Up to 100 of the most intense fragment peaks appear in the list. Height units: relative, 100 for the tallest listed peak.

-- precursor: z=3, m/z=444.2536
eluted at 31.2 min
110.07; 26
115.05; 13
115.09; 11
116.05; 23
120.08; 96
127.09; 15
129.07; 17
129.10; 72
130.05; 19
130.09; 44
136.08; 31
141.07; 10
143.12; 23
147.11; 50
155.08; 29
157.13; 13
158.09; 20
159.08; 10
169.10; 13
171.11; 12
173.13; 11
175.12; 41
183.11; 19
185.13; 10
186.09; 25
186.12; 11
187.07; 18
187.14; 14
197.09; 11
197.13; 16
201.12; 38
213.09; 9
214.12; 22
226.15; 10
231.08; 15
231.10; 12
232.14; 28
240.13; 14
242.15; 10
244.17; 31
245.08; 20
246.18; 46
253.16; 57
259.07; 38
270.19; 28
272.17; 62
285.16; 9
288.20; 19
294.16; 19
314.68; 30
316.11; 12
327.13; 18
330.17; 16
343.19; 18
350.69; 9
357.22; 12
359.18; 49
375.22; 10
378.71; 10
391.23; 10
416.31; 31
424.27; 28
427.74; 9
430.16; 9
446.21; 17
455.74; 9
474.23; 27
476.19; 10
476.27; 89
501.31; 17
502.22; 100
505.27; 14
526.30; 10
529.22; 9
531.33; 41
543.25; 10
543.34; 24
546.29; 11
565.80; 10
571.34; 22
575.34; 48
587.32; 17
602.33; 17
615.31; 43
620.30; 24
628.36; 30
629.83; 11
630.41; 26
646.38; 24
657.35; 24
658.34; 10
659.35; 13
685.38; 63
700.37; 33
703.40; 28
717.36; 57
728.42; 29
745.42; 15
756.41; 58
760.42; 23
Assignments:
147.11: y1 +K
246.18: y2 +V
375.22: y3 +E
476.27: y4 +T
575.34: y5 +V
646.38: y6 +A
703.40: y7 +G
760.42: y8 +G
270.19: b2 +LR
424.27: b4 +PG
571.34: b5 +F
628.36: b6 +G
314.68: b6²⁺
685.38: b7 +G
343.19: b7²⁺
756.41: b8 +A
378.71: b8²⁺
129.10: y1-H2O
130.09: y1-NH3
357.22: y3-H2O
253.16: b2-NH3
127.09: b2-NH3²⁺
175.12: b3-H2O²⁺
543.34: a5
728.42: a8
186.09: int. GGA
285.16: int. GGAV
120.08: immonium F
Top candidate: LRPGFGGAVTEVK
Confidence: 0.99
PTMs: none; Formula: C60H99N17O17; Monoisotopic mass: 1329.7405 Da; Matched intensity: 41%; Measured neutral mass: 1329.739 Da
Probably co-isolated: SREELPDNFPK, 3+, precursor 444.56. Ions: y2 244.17, y3 391.23, b4 502.22, y4 505.27, b5 615.31, y5 620.30, y6 717.36

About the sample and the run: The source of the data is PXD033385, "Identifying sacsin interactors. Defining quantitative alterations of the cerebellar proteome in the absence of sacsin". Species in the dataset: Homo sapiens and Mus musculus. The digest was prepared with trypsin. Fragmentation method: HCD.